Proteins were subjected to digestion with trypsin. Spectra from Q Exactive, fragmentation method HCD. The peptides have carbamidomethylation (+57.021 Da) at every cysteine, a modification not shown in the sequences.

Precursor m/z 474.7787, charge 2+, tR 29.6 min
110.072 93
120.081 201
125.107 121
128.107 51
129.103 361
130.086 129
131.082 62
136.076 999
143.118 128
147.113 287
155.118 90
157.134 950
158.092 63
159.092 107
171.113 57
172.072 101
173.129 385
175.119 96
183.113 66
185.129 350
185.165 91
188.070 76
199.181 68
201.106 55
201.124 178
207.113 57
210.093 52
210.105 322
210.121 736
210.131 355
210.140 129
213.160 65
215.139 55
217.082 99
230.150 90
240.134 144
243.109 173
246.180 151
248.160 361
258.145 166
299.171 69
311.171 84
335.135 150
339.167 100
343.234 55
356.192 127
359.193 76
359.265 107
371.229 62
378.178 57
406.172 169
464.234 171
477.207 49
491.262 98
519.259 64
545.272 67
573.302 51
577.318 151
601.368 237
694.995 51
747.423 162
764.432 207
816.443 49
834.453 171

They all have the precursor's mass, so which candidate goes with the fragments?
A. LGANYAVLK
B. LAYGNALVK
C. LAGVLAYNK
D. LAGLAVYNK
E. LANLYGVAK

Choice B (LAYGNALVK). b and y ions with a match: 5 for A, 7 for B, 3 for C, 3 for D and 4 for E.

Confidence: high
Ions assigned:
147.11 y1
246.18 y2
359.27 y3
601.37 y6
764.43 y7
185.13 b2
519.26 b5
129.10 y1-H2O
130.09 y1-NH3
157.13 a2
491.26 a5
243.11 GNA internal
299.17 NAL internal
335.14 YGN internal
356.19 GNAL internal
406.17 AYGN internal
136.08 Y immonium
Likely co-fragmented peptide: LSGLLSETK/2 at m/z 474.27, with b2 201.12, y2 248.16, b3 258.15, b4 371.23, y4 464.23, y5 577.32, y7 747.42, y8 834.45